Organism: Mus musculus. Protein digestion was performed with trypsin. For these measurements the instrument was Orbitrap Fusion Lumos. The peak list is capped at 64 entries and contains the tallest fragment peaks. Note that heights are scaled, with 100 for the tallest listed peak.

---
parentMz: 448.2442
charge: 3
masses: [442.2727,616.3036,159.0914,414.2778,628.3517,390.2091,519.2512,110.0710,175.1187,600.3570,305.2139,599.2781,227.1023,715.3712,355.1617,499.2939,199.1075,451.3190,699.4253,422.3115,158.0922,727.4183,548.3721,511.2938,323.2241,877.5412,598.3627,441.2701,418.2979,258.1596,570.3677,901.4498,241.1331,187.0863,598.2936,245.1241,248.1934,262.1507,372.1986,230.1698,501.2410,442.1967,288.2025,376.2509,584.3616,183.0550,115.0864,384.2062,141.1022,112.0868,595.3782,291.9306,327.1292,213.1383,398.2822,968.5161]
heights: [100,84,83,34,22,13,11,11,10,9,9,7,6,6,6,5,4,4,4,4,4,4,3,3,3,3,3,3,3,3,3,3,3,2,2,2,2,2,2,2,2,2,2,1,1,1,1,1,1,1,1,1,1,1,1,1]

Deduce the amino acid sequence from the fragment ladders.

The precursor sits at m/z 448.2442 with charge 3+, so the neutral mass is 1341.711 Da.

y ions read from the C-terminal end; the starting point is water plus a proton (19.018):
y1 175.1187: +156.1009 = R
y2 262.1507: +87.0320 = S
y3 390.2091: +128.0584 = Q
y4 519.2512: +129.0421 = E
y5 616.3036: +97.0524 = P
y6 715.3712: +99.0676 = V
y7 901.4498: +186.0786 = W
The last y ion falls 441.27 short of MH+, which corresponds to H with the terminal +304.21

Start at 1.007 (a proton) and follow the b series from the N-terminus:
b1 442.2727: +441.2654 = H with the terminal +304.21
b2 628.3517: +186.0790 = W
b3 727.4183: +99.0666 = V

Assigned peptide (tmtpro)-HWVPEQSR, theoretical mass 1341.711 Da.

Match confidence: 0.99
Matched peaks: b1 = 442.2727, y5 = 616.3036, Imm-W = 159.0914, a1 = 414.2778, b2 = 628.3517, y3 = 390.2091, y4 = 519.2512, Imm-H = 110.0710, y1 = 175.1187, a2 = 600.3570, intact tag = 305.2139, y5-NH3 = 599.2781, int(PE) = 227.1023, y6 = 715.3712, int(PEQ) = 355.1617, int(PE-CO) = 199.1075, a3 = 699.4253, y1-NH3 = 158.0922, b3 = 727.4183, y7 = 901.4498, y5-H2O = 598.2936, y2-NH3 = 245.1241, y2 = 262.1507, y3-H2O = 372.1986, y4-H2O = 501.2410, Imm-R-NH3 = 112.0868